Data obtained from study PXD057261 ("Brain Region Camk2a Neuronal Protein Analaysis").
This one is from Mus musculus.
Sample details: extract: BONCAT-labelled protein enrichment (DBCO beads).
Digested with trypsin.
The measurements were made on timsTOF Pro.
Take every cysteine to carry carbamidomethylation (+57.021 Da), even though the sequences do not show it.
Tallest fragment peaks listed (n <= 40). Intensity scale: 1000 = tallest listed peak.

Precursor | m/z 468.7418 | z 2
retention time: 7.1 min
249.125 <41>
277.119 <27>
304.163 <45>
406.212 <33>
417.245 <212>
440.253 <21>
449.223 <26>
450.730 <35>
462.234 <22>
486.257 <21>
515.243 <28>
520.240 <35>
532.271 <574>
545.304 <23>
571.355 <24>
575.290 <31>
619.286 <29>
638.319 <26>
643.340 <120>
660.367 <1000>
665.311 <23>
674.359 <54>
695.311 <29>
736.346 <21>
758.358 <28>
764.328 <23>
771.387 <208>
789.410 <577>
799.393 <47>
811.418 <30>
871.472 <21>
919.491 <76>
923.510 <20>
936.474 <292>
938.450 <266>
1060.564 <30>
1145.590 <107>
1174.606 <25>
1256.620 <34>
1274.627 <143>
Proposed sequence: FEKDLER (0.99)
Modified residues: none; Monoisotopic mass: 935.4712 Da; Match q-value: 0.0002; Organism: Mus musculus; Measured neutral mass: 935.469 Da
Peak labels: 304.163 (y2) | 417.245 (y3) | 532.271 (y4) | 660.367 (y5) | 789.410 (y6) | 277.119 (b2) | 520.240 (b4) | 515.243 (y4-NH3) | 643.340 (y5-NH3) | 249.125 (a2) | 936.474 (precursor) | 486.257 (int EKDL)